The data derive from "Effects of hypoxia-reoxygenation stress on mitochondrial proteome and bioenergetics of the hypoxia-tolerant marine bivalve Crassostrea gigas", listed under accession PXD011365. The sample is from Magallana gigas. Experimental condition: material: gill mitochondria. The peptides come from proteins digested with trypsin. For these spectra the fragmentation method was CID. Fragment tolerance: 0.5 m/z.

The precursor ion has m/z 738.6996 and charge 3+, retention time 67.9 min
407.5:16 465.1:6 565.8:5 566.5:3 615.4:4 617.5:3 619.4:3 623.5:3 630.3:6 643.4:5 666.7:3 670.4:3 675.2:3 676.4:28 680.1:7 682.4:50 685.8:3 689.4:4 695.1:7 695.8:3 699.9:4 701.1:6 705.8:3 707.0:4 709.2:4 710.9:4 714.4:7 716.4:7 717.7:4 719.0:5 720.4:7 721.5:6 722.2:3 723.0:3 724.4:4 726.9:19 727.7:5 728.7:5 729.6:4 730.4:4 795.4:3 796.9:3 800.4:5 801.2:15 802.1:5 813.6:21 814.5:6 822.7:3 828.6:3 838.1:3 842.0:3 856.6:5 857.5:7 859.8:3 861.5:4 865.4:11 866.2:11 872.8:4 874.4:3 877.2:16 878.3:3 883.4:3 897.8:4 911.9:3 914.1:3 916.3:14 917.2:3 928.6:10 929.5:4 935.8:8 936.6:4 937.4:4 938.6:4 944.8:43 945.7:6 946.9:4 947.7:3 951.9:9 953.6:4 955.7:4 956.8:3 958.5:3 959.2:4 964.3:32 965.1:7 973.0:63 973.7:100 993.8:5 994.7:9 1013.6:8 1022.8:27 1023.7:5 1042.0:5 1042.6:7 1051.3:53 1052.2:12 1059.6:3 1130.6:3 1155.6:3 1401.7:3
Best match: IGVGGTELEVEAMDPTGHVFR
Match probability: 0.99
Next best: none close
Formula: C96H152N26O32S | Calculated mass: 2213.0787 Da | Mass error: -0.8 ppm | Backbone bonds with an ion: 13 of 20 | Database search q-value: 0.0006 | Taxon: Magallana gigas | Measured neutral mass: 2213.077 Da | Residues whose order the peaks leave open: L8-E11, G17-R21
Labelled peaks: [(973.0, "y18^2+"), (1051.3, "y20^2+"), (682.4, "y19^3+"), (944.8, "y17^2+"), (676.4, "y19-H2O^3+ or y19-NH3^3+"), (1022.8, "y19^2+"), (813.6, "y7"), (407.5, "y7^2+"), (801.2, "y14^2+"), (916.3, "y16^2+"), (865.4, "y15^2+"), (928.6, "y8"), (935.8, "y17-H2O^2+ or y17-NH3^2+"), (716.4, "y6"), (814.5, "y7 iso1"), (929.5, "y8 iso1"), (615.4, "y5"), (1401.7, "b14"), (1155.6, "b12"), (1059.6, "y9"), (1130.6, "y10")]